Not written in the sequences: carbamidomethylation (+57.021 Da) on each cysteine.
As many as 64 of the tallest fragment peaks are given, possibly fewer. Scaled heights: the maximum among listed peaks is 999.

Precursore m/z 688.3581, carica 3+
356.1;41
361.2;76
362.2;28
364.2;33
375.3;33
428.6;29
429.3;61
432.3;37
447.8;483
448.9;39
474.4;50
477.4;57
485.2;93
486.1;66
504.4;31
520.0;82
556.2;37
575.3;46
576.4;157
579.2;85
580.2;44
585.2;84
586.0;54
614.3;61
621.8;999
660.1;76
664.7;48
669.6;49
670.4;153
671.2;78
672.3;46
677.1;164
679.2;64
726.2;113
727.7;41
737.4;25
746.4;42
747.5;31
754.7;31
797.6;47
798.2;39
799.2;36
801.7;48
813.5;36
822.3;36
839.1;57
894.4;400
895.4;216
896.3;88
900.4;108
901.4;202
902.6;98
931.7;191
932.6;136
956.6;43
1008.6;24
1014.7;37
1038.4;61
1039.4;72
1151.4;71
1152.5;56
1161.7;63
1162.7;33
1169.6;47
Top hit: EAPEEKPFQLPAFFSGLR
Posterior probability: 0.90
Other contenders: none
Formula: C97H143N23O27 | Monoisotopic mass: 2062.0524 Da | Precursor error: +0.0 ppm | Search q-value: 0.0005 | Source protein: Isoform 5 of Formin-1 (Fmn1, Q05860-5) | Protein positions: 263-280 | Protein's organism: Mus musculus | Order taken from the database: E1-A2, P3-E5, K6-Q9, P11-A12, S15-R18
Fragment ions: 432.3 [y4], 579.2 [y5], 726.2 [y6], 894.4 [y8], 447.8 [y8 2+], 504.4 [y9 2+], 931.7 [y16 2+], 621.8 [y16 3+], 556.2 [b5], 1169.6 [b10], 585.2 [b10 2+], 576.4 [b10-H2O 2+], 900.4 [a8], 895.4 [y8 M+1]

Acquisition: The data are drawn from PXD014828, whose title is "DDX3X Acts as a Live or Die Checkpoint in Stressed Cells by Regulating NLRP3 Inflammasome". The sample under study is from Mus musculus. Digestion protease: trypsin. What were the spectra measured on? Q Exactive. Fragment tolerance: 0.5 m/z.